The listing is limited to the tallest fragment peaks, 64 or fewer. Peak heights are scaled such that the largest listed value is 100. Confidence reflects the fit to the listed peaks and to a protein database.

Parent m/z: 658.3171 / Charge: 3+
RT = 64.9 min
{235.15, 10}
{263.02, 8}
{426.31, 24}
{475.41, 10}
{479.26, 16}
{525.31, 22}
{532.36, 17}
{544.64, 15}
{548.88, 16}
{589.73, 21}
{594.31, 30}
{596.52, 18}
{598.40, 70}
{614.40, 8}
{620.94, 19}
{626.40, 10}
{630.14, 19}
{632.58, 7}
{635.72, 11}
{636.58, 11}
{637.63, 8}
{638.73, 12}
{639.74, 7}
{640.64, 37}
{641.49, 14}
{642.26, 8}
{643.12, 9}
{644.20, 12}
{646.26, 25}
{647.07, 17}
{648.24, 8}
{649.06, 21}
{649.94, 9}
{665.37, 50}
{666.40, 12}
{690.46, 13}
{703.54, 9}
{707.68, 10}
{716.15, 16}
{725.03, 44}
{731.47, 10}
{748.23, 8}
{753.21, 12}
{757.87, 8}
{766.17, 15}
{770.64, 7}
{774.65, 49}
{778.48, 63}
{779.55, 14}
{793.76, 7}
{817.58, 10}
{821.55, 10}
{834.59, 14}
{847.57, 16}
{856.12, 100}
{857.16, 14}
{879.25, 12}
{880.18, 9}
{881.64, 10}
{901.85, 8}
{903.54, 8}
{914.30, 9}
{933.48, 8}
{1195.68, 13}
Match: DFYVEQQNK[Carbamyl]IADFANK [more likely than not, 80%]
Ion assignments: 235.15 a2; 426.31 b3; 475.41 y8²⁺; 479.26 y4; 525.31 b4; 532.36 y9²⁺; 594.31 y5; 596.52 y10²⁺; 598.40 b9²⁺; 665.37 y6; 666.40 y6 isotope; 690.46 b11²⁺; 725.03 y12²⁺; 748.23 b12²⁺; 774.65 y13²⁺; 778.48 y7; 779.55 y7 isotope; 821.55 b13²⁺; 856.12 y14²⁺; 914.30 b15²⁺; 1195.68 b9

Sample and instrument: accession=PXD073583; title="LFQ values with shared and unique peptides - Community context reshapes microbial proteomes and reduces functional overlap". Proteolysis: trypsin. Precursors were fragmented using CID. Fragment tolerance: 0.5 m/z.